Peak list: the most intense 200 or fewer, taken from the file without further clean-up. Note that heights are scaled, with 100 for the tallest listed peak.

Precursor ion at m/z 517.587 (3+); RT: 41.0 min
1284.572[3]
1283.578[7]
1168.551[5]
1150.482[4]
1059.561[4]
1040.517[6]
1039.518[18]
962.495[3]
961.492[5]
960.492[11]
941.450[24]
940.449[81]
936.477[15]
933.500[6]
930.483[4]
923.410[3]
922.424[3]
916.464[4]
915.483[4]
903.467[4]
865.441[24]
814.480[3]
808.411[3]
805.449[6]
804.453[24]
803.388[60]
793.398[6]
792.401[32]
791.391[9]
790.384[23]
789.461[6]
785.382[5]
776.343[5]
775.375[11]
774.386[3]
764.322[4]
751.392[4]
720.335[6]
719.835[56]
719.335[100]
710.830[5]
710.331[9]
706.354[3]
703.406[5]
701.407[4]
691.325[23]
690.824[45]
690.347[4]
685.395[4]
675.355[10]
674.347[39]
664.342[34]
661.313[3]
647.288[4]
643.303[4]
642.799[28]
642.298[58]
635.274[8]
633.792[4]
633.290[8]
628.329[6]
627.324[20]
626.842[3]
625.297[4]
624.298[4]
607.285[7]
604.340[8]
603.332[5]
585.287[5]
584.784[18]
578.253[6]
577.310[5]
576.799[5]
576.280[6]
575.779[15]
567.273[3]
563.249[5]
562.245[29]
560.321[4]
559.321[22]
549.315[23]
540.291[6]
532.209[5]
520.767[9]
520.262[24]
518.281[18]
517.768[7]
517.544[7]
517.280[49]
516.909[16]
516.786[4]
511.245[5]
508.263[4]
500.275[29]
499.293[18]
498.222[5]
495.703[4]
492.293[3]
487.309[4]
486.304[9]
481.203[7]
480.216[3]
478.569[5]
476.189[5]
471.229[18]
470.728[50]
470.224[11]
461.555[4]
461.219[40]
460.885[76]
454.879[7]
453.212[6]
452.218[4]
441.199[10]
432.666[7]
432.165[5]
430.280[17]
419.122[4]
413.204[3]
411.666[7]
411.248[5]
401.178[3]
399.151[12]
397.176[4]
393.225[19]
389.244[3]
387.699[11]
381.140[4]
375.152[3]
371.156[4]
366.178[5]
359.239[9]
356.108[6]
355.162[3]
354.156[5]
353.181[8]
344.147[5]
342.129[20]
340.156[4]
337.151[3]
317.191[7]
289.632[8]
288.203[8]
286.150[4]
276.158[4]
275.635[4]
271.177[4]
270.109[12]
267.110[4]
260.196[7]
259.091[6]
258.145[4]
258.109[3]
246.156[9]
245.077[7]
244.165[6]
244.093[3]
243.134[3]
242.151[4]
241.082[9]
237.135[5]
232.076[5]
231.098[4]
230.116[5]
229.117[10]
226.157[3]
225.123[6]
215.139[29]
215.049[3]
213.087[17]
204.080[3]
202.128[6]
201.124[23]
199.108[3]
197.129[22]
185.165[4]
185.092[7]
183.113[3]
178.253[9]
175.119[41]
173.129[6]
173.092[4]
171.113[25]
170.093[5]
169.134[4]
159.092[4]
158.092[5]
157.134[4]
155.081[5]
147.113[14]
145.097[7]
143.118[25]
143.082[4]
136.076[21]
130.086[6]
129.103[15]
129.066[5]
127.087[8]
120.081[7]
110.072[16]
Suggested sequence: LGPDEVHEDEAALR
Match confidence: 99%
Other possibilities: none
Formula: C65H103N19O25 | Calculated mass: 1549.7372 Da | Matched intensity: 54% | Bonds covered: 13 of 13 | Precursor neutral mass: 1549.739 Da | Order taken from the database: none
Identified fragments: 175.119 = y1 +R | 288.203 = y2 +L | 359.239 = y3 +A | 430.280 = y4 +A | 559.321 = y5 +E | 674.347 = y6 +D | 803.388 = y7 +E | 940.449 = y8 +H | 470.728 = y8^2 | 1039.518 = y9 +V | 520.262 = y9^2 | 1168.551 = y10 +E | 584.784 = y10^2 | 1283.578 = y11 +D | 642.298 = y11^2 | 690.824 = y12^2 +P | 460.885 = y12^3 | 719.335 = y13^2 +G | 171.113 = b2 +LG | 158.092 = y1-17 | 271.177 = y2-17 | 785.382 = y7-18 | 575.779 = y10-18^2 | 633.290 = y11-18^2 | 710.331 = y13-18^2 | 143.118 = a2 | 127.087 = int(GP-28) | 143.082 = int(AA) | 155.081 = int(GP) | 185.092 = int(PD-28) | 201.124 = int(EV-28) | 213.087 = int(PD) | 229.117 = int(EV) | 237.135 = int(VH) | 245.077 = int(DE) | 267.110 = int(HE) | 270.109 = int(GPD) | 342.129 = int(PDE) | 344.147 = int(DEV) | 366.178 = int(EVH) | 399.151 = int(GPDE) | 441.199 = int(PDEV) | 481.203 = int(DEVH) | 578.253 = int(PDEVH) | 110.072 = imm H | 202.128 = int(EV-28) isotope | 461.219 = y12^3 isotope | 461.555 = y12^3 2nd isotope | 471.229 = y8^2 isotope | 520.767 = y9^2 isotope | 560.321 = y5 isotope | 576.280 = y10-18^2 isotope | 585.287 = y10^2 isotope | 633.792 = y11-18^2 isotope | 642.799 = y11^2 isotope | 643.303 = y11^2 2nd isotope | 675.355 = y6 isotope | 691.325 = y12^2 isotope | 710.830 = y13-18^2 isotope | 719.835 = y13^2 isotope | 720.335 = y13^2 2nd isotope | 941.450 = y8 isotope | 1040.517 = y9 isotope | 1284.572 = y11 isotope

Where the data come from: The analysed material came from Moorella thermoacetica ATCC 39073. Sample conditions: strain: ATCC 39073. Proteolytic enzyme: trypsin. Instrument: Orbitrap Fusion Lumos, HCD.